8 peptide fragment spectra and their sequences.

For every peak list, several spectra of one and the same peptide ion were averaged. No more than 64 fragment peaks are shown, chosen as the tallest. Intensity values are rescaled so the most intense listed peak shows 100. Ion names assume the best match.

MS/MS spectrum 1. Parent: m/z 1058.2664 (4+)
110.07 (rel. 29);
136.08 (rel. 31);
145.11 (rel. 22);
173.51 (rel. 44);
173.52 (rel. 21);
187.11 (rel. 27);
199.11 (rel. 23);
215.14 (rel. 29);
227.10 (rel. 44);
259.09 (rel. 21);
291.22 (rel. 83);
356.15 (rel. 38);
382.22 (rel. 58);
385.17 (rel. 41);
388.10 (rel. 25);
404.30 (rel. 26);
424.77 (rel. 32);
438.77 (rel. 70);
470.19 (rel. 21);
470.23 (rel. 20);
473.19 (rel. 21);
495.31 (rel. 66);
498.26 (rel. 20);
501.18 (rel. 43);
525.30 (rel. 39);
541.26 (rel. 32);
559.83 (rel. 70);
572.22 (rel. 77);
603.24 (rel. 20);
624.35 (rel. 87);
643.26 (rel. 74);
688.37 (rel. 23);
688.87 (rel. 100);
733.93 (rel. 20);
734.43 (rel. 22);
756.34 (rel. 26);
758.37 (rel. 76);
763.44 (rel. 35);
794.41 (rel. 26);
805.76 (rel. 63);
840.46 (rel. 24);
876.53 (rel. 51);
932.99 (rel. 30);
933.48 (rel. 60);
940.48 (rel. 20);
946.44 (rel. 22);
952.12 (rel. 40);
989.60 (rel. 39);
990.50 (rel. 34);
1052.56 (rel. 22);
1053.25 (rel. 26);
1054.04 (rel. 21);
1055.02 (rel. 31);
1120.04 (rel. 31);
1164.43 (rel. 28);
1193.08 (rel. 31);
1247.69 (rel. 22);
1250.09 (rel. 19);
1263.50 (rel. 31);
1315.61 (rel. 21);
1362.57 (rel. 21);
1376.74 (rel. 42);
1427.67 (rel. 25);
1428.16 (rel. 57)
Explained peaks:
291.22 y1 +K(+144.10)
932.99 y13 2+
990.50 y14 2+ +D
1055.02 y15 2+ +E
1193.08 y17 2+ +FE
1250.09 y18 2+ +N
1427.67 y21 2+ +PEE
952.12 y21 3+
763.44 b4
382.22 b4 2+
876.53 b5 +I
438.77 b5 2+
989.60 b6 +L
495.31 b6 2+
559.83 b7 2+ +E
1247.69 b8 +E
624.35 b8 2+
1376.74 b9 +E
688.87 b9 2+
356.15 internal EEP
470.19 internal PEEN
145.11 whole tag
933.48 y13 2+ isotope
1428.16 y21 2+ isotope
Suggested sequence: (+144.10)-K(+144.10)SQMILEEEPEENFEEDADEELNK(+144.10)LMEQEK(+144.10)
Posterior probability: 90%
Chemical formula: C169[13C]12H289N41[15N]4O66S2
Explained intensity: 47%
Bond coverage: 12 of 29
Order taken from the database: K1-M4, P10-E12, F14-E15, A18-E29

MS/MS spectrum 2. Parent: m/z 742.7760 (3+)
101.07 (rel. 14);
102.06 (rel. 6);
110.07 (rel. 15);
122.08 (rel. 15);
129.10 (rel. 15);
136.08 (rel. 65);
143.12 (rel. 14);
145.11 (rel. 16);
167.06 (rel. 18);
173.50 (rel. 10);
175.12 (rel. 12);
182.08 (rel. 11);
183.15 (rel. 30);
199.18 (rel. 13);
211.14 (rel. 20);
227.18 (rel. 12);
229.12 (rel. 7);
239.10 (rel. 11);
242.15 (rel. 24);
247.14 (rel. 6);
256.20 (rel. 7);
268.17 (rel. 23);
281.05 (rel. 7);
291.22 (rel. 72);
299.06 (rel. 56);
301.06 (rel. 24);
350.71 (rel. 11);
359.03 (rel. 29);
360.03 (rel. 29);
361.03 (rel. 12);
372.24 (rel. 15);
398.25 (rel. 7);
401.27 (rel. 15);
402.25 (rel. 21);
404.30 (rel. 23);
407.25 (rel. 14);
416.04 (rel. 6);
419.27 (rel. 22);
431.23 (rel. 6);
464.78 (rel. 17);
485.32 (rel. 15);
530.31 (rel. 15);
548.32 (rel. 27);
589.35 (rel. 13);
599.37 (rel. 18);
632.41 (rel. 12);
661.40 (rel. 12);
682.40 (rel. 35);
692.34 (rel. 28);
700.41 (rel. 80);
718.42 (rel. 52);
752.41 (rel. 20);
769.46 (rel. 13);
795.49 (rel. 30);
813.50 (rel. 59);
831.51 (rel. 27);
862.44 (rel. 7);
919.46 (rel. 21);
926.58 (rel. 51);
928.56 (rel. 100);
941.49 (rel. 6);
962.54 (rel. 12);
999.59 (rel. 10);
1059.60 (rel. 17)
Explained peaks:
291.22 y1 +K(+144.10)
419.27 y2 +Q
548.32 y3 +E
661.40 y4 +I
718.42 y5 +G
831.51 y6 +I
928.56 y7 +P
464.78 y7 2+
1059.60 y8 +M
530.31 y8 2+
372.24 b2 +(+144.10)-LN
485.32 b3 +L
599.37 b4 +N
700.41 b5 +T
813.50 b6 +I
926.58 b7 +L
401.27 y2-H2O
402.25 y2-NH3
350.71 y5-H2O 2+
407.25 y6-H2O 2+
682.40 b5-H2O
795.49 b6-H2O
183.15 internal PI-CO
199.18 internal IL-CO
211.14 internal PI
227.18 internal IL
242.15 internal LQ
268.17 internal PIG
101.07 Q immonium
102.06 E immonium
145.11 whole tag
Suggested sequence: (+144.10)-LNLNTILLQMPIGIEQK(+144.10)
Posterior probability: 99%
Chemical formula: C95[13C]6H176N24[15N]2O27S
Explained intensity: 62%
Bond coverage: 14 of 16
Order taken from the database: L1-N2, L8-Q9

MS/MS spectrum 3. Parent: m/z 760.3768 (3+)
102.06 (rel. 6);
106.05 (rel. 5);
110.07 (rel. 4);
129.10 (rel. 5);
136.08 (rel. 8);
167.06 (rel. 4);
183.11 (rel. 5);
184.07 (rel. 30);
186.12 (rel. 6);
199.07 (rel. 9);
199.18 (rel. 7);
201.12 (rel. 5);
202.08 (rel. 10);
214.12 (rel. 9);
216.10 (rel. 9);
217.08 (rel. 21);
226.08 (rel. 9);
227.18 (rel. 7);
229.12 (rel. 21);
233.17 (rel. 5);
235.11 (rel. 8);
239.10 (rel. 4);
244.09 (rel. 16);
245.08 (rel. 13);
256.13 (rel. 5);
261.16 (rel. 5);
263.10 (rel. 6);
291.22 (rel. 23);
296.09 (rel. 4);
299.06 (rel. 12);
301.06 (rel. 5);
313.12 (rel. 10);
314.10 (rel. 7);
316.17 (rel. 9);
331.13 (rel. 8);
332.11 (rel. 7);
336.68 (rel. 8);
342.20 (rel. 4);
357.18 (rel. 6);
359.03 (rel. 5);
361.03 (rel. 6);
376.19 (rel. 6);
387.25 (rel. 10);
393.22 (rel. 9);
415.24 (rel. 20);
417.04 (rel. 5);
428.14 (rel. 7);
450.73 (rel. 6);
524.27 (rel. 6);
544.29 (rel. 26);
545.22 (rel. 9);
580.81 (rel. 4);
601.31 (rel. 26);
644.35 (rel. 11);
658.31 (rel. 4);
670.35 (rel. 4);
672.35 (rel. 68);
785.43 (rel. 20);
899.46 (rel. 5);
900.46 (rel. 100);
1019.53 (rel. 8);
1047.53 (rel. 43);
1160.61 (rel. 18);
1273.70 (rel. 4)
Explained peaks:
106.05 y1 +S
316.17 b2 +(+144.10)-GN
415.24 b3 +V
544.29 b4 +E
601.31 b5 +G
672.35 b6 +A
785.43 b7 +I
900.46 b8 +D
1047.53 b9 +F
1160.61 b10 +L
1273.70 b11 +L
217.08 y2-H2O
331.13 y3-H2O
332.11 y3-NH3
545.22 y5-NH3
387.25 a3
644.35 a6
1019.53 a9
184.07 internal SN-H2O
186.12 internal NV-CO
199.18 internal LL-CO
201.12 internal VE-CO
202.08 internal SN
214.12 internal NV
216.10 internal NE-CO
226.08 internal NE-H2O
227.18 internal LL
229.12 internal VE
233.17 internal FL-CO
235.11 internal DF-CO
244.09 internal NE
245.08 internal DE
261.16 internal FL
263.10 internal DF
342.20 internal LLD
357.18 internal VEGA
376.19 internal IDF
102.06 E immonium
Suggested sequence: (+144.10)-GNVEGAIDFLLLDESNVNES
Posterior probability: 99%
Chemical formula: C95[13C]3H155N24[15N]O37
Explained intensity: 78%
Bond coverage: 11 of 19
Order taken from the database: G1-N2, L12-E19

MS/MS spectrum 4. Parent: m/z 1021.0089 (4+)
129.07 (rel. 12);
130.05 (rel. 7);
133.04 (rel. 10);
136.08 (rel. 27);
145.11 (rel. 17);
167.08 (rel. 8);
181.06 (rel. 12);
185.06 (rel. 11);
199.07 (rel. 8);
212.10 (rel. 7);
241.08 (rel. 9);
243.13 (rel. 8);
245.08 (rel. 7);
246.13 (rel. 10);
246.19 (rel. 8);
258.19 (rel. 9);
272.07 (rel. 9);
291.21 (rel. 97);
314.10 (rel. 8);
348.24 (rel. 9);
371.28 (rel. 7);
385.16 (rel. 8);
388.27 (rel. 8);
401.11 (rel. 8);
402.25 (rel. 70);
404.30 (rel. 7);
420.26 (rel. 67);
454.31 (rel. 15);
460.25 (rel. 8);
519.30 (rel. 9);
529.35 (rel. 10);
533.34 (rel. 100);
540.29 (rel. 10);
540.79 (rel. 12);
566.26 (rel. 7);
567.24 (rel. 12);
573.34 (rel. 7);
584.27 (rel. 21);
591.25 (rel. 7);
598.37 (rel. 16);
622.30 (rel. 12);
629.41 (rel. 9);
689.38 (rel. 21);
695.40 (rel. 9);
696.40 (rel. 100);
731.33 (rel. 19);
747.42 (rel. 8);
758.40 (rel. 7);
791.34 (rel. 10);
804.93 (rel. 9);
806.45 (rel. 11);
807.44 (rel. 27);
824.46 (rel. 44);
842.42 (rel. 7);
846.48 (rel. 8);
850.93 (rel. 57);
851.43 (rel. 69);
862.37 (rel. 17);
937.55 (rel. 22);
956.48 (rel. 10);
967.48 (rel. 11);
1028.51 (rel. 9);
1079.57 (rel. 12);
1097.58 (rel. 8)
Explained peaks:
291.21 y1 +K(+144.10)
420.26 y2 +E
533.34 y3 +L
696.40 y4 +Y
824.46 y5 +Q
937.55 y6 +L
1097.58 y7 +C(+57.02)
258.19 b1 +(+144.10)-L
371.28 b2 +I
529.35 b4 +TG
689.38 b5 +C(+57.02)
1079.57 b8 +YNI
850.93 b14 2+
956.48 b16 2+ +PN
1028.51 b18 2+ +SG
402.25 y2-H2O
806.45 y5-H2O
807.44 y5-NH3
540.29 y7-H2O 2+
454.31 b3-H2O
842.42 b14-NH3 2+
212.10 internal PN
243.13 internal LE
245.08 internal DE
584.27 internal PNSGLD
133.04 C(cam) immonium
136.08 Y immonium
145.11 whole tag
540.79 y7-H2O 2+ isotope
851.43 b14 2+ isotope
Suggested sequence: (+144.10)-LITGC(+57.02)YNILANHADPNSGLDESILEEC(+57.02)LQYLEK(+144.10)
Posterior probability: 90%
Chemical formula: C172[13C]6H282N44[15N]2O59S2
Explained intensity: 73%
Bond coverage: 15 of 32
Order taken from the database: T3-G4, Y6-I8, L9-D14, P15-N16, S17-G18, L19-E26

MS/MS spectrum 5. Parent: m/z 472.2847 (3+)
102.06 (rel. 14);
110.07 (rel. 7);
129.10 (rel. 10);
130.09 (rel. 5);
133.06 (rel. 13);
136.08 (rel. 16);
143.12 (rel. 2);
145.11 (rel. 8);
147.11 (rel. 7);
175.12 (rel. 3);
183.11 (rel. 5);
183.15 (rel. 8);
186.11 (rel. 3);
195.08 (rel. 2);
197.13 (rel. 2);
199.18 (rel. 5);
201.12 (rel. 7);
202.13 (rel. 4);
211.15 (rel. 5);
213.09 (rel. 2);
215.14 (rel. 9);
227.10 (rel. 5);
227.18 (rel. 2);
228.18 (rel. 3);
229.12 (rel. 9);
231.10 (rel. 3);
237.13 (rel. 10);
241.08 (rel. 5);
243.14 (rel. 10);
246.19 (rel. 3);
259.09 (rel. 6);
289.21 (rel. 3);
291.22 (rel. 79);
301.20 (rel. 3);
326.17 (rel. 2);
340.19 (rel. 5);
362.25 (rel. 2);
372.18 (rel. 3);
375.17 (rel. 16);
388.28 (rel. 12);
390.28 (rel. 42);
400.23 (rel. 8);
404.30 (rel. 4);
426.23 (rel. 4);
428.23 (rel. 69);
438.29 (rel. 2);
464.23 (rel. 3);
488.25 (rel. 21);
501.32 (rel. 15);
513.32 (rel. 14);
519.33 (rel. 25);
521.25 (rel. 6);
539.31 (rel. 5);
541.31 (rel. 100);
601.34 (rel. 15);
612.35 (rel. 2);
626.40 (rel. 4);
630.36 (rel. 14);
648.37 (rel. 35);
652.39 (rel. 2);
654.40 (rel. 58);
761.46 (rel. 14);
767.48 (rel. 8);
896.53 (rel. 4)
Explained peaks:
291.22 y1 +K(+144.10)
390.28 y2 +V
519.33 y3 +E
648.37 y4 +E
761.46 y5 +I
202.13 b1 +(+144.10)-G
428.23 b3 +PE
541.31 b4 +I
654.40 b5 +I
767.48 b6 +I
896.53 b7 +E
501.32 y3-H2O
630.36 y4-H2O
400.23 a3
513.32 a4
626.40 a5
199.18 internal II-CO
201.12 internal EV-CO
215.14 internal EI-CO
227.10 internal PE
227.18 internal II
229.12 internal EV
231.10 internal EE-CO
241.08 internal EE-H2O
243.14 internal EI
259.09 internal EE
340.19 internal PEI
372.18 internal IEE
102.06 E immonium
145.11 whole tag
Suggested sequence: (+144.10)-GPEIIIEEVK(+144.10)
Posterior probability: 99%
Chemical formula: C59[13C]6H111N13[15N]2O19
Explained intensity: 74%
Bond coverage: 8 of 9
Order taken from the database: P2-E3

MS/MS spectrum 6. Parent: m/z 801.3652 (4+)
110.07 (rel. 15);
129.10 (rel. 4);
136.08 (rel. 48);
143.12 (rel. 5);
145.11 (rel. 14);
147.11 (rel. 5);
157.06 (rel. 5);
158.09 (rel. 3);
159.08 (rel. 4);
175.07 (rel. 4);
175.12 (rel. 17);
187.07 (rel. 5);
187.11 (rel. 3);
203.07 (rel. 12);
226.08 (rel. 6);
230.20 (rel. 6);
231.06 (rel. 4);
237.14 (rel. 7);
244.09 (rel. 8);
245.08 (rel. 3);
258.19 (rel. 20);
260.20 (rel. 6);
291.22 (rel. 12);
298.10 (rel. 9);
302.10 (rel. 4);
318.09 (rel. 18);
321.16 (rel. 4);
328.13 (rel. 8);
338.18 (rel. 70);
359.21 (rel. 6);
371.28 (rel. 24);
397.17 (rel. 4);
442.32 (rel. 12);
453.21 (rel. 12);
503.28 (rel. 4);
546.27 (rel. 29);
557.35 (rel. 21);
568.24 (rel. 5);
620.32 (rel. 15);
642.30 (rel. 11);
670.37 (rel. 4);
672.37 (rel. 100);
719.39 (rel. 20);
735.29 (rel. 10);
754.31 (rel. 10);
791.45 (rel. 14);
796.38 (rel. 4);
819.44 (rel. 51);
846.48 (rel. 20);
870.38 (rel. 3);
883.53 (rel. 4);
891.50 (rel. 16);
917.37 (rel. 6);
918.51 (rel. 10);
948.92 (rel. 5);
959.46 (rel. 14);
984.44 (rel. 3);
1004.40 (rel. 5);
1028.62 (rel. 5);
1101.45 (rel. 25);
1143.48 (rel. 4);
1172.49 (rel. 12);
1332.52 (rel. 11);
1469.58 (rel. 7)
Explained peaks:
175.12 y1 +R
338.18 y2 +Y
453.21 y3 +D
568.24 y4 +D
754.31 y6 +GE
917.37 y7 +Y
1004.40 y8 +S
1101.45 y9 +P
1172.49 y10 +A
1332.52 y11 +C(+57.02)
1469.58 y12 +H
735.29 y12 2+
948.92 y17 2+
984.44 y18 2+ +A
258.19 b1 +(+144.10)-I
371.28 b2 +I
442.32 b3 +A
557.35 b4 +D
672.37 b5 +D
819.44 b6 +F
918.51 b7 +V
158.09 y1-NH3
321.16 y2-NH3
230.20 a1
791.45 a6
159.08 internal GT
175.07 internal SD-CO
187.07 internal AD
187.11 internal VS
203.07 internal SD
231.06 internal DD
237.14 internal VH
244.09 internal DAG
245.08 internal ED
298.10 internal HC(+57.02)
302.10 internal ADD
318.09 internal SDD
397.17 internal VHC(+57.02)
110.07 H immonium
136.08 Y immonium
145.11 whole tag
Suggested sequence: (+144.10)-IIADDFVSDDAGTGIVHC(+57.02)APSYGEDDYR
Posterior probability: 99%
Chemical formula: C135[13C]3H204N35[15N]O50S
Explained intensity: 75%
Bond coverage: 20 of 27
Order taken from the database: S8-D10, G12-V16, G23-E24

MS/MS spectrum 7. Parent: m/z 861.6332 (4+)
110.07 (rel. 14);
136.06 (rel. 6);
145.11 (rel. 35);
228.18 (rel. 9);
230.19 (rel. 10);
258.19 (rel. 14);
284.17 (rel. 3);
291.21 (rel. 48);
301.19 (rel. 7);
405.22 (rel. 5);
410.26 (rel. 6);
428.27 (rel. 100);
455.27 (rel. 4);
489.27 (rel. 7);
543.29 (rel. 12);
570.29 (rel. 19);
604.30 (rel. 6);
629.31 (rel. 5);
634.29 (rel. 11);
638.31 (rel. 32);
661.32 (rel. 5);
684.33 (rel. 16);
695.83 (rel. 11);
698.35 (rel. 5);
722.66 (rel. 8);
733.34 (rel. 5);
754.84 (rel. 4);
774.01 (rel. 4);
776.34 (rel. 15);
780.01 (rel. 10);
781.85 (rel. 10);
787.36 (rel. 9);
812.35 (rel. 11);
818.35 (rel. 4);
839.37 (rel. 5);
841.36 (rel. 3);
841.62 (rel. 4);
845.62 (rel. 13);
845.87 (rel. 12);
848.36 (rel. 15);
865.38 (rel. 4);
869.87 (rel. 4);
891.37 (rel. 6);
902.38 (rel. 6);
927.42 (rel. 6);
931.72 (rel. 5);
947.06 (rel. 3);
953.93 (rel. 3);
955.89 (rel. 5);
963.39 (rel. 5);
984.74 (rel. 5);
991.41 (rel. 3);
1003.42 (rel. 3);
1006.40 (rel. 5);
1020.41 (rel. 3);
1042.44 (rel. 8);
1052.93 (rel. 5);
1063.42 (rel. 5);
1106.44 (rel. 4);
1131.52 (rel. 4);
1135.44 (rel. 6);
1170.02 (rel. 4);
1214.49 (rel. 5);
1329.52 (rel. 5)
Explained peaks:
291.21 y1 +K(+144.10)
428.27 y2 +H
543.29 y3 +D
787.36 y5 +ED
902.38 y6 +D
638.31 y8 2+ +TK(+144.10)
695.83 y9 2+ +D
781.85 y11 2+ +GD
839.37 y12 2+ +D
684.33 y14 3+ +TK(+144.10)
722.66 y15 3+ +D
780.01 y17 3+ +GD
818.35 y18 3+ +D
258.19 b1 +(+144.10)-L
405.22 b2 +M(+15.99)
634.29 b4 +ND
991.41 b7 +QND
1106.44 b8 +D
1135.44 b18 2+
410.26 y2-H2O
629.31 y8-H2O 2+
455.27 b3-CH4SO
570.29 b4-CH4SO
698.35 b5-CH4SO
927.42 b7-CH4SO
1042.44 b8-CH4SO
1214.49 b10-CH4SO
1329.52 b11-CH4SO
230.19 a1
845.62 parent-CH4SO 4+
489.27 internal DTK(+144.10)
604.30 internal DDTK(+144.10)
110.07 H immonium
145.11 whole tag
845.87 parent-CH4SO 4+ isotope
Suggested sequence: (+144.10)-LM(+15.99)NDQNDDGDDTK(+144.10)DGDDTK(+144.10)DEDDHK(+144.10)
Posterior probability: 99%
Chemical formula: C125[13C]12H215N37[15N]4O60S
Explained intensity: 75%
Bond coverage: 17 of 24
Order taken from the database: N3-D4, Q5-D7, G9-D10, T12-K13, G15-D16, E21-D22

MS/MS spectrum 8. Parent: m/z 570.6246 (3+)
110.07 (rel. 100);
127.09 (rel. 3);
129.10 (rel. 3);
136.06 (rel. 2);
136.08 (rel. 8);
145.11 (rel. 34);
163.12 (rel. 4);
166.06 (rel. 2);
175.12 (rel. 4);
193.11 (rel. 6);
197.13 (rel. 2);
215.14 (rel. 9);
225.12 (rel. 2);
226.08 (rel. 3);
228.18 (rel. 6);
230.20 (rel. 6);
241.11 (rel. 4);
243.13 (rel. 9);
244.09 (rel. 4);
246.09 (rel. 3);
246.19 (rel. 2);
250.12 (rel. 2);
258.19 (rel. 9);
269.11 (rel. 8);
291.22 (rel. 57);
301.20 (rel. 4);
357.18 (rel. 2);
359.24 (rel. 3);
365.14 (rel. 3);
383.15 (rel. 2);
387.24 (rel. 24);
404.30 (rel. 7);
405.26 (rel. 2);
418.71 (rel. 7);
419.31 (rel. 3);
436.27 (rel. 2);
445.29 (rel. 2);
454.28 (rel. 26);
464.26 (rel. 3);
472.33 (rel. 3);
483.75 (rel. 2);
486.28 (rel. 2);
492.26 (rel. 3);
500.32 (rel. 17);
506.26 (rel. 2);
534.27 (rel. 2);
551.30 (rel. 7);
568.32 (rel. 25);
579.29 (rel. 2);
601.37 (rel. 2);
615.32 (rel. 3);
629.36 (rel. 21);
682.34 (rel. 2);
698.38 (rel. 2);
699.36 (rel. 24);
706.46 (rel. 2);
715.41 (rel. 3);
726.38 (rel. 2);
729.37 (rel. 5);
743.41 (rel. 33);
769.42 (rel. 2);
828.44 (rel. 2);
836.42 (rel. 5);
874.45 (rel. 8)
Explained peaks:
291.22 y1 +K(+144.10)
454.28 y2 +Y
568.32 y3 +N
699.36 y4 +M
836.42 y5 +H
418.71 y5 2+
258.19 b1 +(+144.10)-I
387.24 b2 +E
500.32 b3 +I
629.36 b4 +E
743.41 b5 +N
874.45 b6 +M
506.26 b7 2+ +H
436.27 y2-H2O
551.30 y3-NH3
682.34 y4-NH3
726.38 b5-NH3
230.20 a1
359.24 a2
472.33 a3
601.37 a4
715.41 a5
215.14 internal EI-CO
225.12 internal EI-H2O
226.08 internal EN-H2O
241.11 internal MH-CO
243.13 internal EI
244.09 internal EN
246.09 internal NM
269.11 internal MH
357.18 internal IEN
383.15 internal NMH
110.07 H immonium
136.08 Y immonium
145.11 whole tag
Suggested sequence: (+144.10)-IEIENMHMNYK(+144.10)
Posterior probability: 99%
Chemical formula: C69[13C]6H120N18[15N]2O21S2
Explained intensity: 85%
Bond coverage: 10 of 10
Order taken from the database: none

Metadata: The sample was taken from Plasmodium falciparum. Fragmented by HCD.